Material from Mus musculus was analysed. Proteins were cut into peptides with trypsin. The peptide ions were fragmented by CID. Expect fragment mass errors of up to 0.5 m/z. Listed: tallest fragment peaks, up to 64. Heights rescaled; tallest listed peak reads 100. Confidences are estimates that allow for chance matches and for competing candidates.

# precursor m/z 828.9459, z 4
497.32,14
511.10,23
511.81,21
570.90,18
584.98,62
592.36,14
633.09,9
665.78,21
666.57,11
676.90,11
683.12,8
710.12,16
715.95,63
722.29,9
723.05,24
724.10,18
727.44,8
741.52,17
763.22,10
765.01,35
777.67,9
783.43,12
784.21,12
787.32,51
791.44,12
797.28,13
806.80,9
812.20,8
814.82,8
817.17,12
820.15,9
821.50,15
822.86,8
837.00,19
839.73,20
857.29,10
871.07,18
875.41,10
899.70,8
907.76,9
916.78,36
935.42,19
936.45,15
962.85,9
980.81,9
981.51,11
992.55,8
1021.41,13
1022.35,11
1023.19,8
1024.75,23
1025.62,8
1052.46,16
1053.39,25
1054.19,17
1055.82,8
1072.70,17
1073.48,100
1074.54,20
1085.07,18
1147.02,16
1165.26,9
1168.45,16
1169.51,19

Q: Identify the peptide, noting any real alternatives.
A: [+229.1629]-RGFQVGFFPSEC[+57.0215]VELFTERPGPGLK[+229.1629]
Conf.: almost certain

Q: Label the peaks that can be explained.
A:
584.98	b8++
676.90	b10++
715.95	y17+++
741.52	b11++
765.01	y18+++
787.32	y12++
821.50	b12++
871.07	b13++
916.78	y14++
935.42	b14++
1024.75	y16++
1073.48	y17++

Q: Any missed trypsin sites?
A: Missed after R1; count 1.

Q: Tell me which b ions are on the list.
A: b8, b10, b11, b12, b13 and b14.